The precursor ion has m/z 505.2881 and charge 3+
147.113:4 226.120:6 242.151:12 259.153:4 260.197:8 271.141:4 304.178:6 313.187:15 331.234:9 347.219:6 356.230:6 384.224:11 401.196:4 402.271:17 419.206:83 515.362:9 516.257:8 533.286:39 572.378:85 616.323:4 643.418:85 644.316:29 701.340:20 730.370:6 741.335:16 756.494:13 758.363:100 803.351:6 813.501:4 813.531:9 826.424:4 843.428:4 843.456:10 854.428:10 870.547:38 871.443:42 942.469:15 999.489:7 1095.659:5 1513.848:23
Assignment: RFDPQGGLAGIAAIK (high, 99%)
Elemental formula: C68H112N20O19; Mass error: +0.8 ppm; Matched intensity: 87%; Backbone bonds with an ion: 13 of 14; Measured neutral mass: 1512.842 Da; Order not shown by the fragments: R1-F2
Identified fragments: y1 = 147.11; y2 = 260.20; y3 = 331.23; y4 = 402.27; y5 = 515.36; y6 = 572.38; y7 = 643.42; y8 = 756.49; y9 = 813.53; y10 = 870.55; y12 = 1095.66; b2 = 304.18; b3 = 419.21; b4 = 516.26; b5 = 644.32; b6 = 701.34; b7 = 758.36; b8 = 871.44; b9 = 942.47; b10 = 999.49; b3-H2O = 401.20; b7-NH3 = 741.34; b8-NH3 = 854.43; a5 = 616.32; prec = 1513.85; int(PQ) = 226.12; int(GLA) = 242.15; int(AGIA) = 313.19

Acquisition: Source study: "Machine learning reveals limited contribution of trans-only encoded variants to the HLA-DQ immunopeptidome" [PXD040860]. Organism: Homo sapiens. The sample: run type: fraction series; strain: IHW09090; material: HLA-homozygous B lymphoblastoid cells; medium: RPMI with 15% fetal bovine serum and sodium pyruvate; extract: HLA-DQ-bound peptides (SPVL3 antibody affinity eluate); fraction: RP-HPLC fraction 22. Enzyme field: none; sample not digested. Spectra were acquired on TripleTOF 5600.